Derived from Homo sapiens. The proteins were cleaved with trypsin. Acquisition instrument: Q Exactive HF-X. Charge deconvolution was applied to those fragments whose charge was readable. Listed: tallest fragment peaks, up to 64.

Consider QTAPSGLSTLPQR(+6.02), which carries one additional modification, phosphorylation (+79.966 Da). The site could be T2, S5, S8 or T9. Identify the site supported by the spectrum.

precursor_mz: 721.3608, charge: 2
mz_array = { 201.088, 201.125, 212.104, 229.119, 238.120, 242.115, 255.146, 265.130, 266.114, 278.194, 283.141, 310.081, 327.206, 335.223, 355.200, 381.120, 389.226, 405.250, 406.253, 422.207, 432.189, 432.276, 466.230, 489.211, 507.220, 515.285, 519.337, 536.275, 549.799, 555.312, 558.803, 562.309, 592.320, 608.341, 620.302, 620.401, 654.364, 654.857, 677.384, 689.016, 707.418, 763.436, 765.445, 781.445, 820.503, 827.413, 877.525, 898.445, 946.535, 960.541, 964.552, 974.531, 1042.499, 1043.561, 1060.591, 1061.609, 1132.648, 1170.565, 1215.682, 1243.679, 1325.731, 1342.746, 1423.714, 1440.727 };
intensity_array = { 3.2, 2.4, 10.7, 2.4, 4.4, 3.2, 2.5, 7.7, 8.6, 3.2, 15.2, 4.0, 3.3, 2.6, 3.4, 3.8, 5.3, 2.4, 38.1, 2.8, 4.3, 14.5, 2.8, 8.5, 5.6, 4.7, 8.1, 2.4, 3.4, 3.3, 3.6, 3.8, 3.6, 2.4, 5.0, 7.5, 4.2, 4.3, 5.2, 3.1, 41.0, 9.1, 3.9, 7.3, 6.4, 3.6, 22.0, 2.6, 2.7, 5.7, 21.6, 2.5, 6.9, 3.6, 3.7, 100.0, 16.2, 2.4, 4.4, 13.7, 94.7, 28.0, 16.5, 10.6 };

The modification resides on T2; written in full, QT(+79.97)APSGLSTLPQR(+6.02). There is a fit between y9 at 964.552, y10 at 1061.609 and y11 at 1132.648 and T2, and none between y9 at 964.552, y10 at 1061.609 and y11 at 1132.648 and S5. The evidence from y6 at 707.418, y8 at 877.525 and y10 at 1061.609 fits T2 and not S8. Supporting ion data: y6 at 707.418, y8 at 877.525 and y10 at 1061.609. Fit: T2, not T9.

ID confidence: 99%
Annotated peaks: 201.125 [internal-LS] | 212.104 [b2-H3PO4] | 242.115 [internal-PSG] | 283.141 [b3-H3PO4] | 310.081 [b2] | 355.200 [internal-PSGL] | 381.120 [b3] | 389.226 [y3-NH3] | 406.253 [y3] | 519.337 [y4] | 608.341 [y12-H3PO4++] | 707.418 [y6] | 820.503 [y7] | 877.525 [y8] | 964.552 [y9] | 1061.609 [y10] | 1132.648 [y11] | 1215.682 [y12-H3PO4]